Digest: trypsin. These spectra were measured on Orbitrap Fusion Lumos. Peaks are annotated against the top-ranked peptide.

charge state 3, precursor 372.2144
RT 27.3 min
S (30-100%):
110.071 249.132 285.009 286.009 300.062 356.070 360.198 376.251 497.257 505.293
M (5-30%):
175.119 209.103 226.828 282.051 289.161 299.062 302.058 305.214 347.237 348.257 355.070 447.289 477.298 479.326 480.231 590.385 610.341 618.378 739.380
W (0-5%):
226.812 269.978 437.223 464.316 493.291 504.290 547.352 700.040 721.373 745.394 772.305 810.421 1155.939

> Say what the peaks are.
- 110.071: H immonium
- 175.119: y(1)
- 209.103: internal HA
- 249.132: y(5)²⁺
- 289.161: y(3)
- 305.214: tag ion
- 348.257: a(1)
- 360.198: y(4)
- 376.251: b(1)
- 477.298: a(2)
- 480.231: y(5)-NH3
- 497.257: y(5)
- 505.293: b(2)
- 590.385: a(3)
- 610.341: y(6)
- 618.378: b(3)
- 739.380: y(7)

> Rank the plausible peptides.
[+304.2071]-AQ[+0.9840]IHAGGR
ID confidence: 99%

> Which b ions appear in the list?
b1, b2 and b3.

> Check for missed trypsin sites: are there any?
No.